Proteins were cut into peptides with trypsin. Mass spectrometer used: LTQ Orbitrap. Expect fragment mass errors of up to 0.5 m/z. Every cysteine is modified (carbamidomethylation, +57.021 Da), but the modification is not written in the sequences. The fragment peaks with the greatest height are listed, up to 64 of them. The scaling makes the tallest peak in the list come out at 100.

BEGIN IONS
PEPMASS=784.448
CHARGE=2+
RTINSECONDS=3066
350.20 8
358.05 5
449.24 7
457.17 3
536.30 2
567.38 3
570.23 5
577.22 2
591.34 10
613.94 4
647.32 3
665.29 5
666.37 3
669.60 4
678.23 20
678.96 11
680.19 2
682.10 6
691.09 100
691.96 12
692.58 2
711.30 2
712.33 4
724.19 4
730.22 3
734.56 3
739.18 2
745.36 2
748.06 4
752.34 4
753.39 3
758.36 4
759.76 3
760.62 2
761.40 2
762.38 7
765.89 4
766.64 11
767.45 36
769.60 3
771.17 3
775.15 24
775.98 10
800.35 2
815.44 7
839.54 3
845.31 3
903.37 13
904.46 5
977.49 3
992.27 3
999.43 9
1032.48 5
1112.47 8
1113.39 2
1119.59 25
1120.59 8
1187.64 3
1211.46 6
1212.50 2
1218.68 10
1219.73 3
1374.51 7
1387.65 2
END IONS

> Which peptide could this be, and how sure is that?
VLHVSENPTPLTVR[+6.0201] 99%

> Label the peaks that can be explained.
y5 at 591.34, y8 at 903.37, y9 at 1032.48, y10 at 1119.59, y11 at 1218.68, y12²⁺ at 678.23, b3 at 350.20, b4 at 449.24, b5 at 536.30, b6 at 665.29, b9 at 977.49, b11 at 1187.64, b13 at 1387.65, b6-H2O at 647.32, b7-NH3 at 762.38, precursor-H2O²⁺ at 775.15, b6 isotope at 666.37, y8 isotope at 904.46, y10 isotope at 1120.59, y11 isotope at 1219.73

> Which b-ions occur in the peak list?
b3, b4, b5, b6, b9, b11 and b13.

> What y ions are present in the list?
y5, y8, y9, y10, y11 and y12.